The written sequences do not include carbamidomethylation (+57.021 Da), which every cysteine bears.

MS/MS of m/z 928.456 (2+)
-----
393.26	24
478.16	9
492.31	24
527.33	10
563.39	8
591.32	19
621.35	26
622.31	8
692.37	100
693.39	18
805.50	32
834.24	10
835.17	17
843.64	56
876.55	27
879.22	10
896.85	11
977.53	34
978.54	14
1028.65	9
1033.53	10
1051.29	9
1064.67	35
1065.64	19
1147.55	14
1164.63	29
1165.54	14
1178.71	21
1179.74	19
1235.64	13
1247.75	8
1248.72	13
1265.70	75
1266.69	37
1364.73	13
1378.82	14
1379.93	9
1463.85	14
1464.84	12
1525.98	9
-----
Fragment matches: {"393.26": "y3 +FAR", "492.31": "y4 +V", "621.35": "y5 +E", "692.37": "y6 +A", "805.50": "y7 +I", "876.55": "y8 +A", "977.53": "y9 +T", "1064.67": "y10 +S", "1178.71": "y11 +N", "1265.70": "y12 +S", "1378.82": "y13 +I", "1525.98": "y14 +M(+15.99)", "843.64": "y15(2+) +C", "478.16": "b4", "591.32": "b5 +I", "1164.63": "b11", "1235.64": "b12 +A", "1364.73": "b13 +E", "1463.85": "b14 +V", "1247.75": "y12-H2O", "1248.72": "y12-NH3", "1033.53": "b10-H2O", "1147.55": "b11-NH3", "563.39": "a5", "622.31": "y5 isotope", "693.39": "y6 isotope", "978.54": "y9 isotope", "1065.64": "y10 isotope", "1165.54": "b11 isotope", "1179.74": "y11 isotope", "1266.69": "y12 isotope", "1379.93": "y13 isotope", "1464.84": "b14 isotope"}
Sequences that fit:
  AVCM(+15.99)ISNSTAIAEVFAR: 99%
Share of listed intensity explained: 91%
Backbone bonds with an ion: 13 of 16
Neutral mass: 1854.897 Da

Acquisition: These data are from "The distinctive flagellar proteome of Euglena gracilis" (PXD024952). organism=Euglena gracilis. Sample conditions: strain: Z1; medium: Hutner's medium; material: flagellar fraction. Digestion protease: trypsin. Run on LTQ Orbitrap Velos, fragmented with CID. Expect fragment mass errors of up to 0.5 m/z.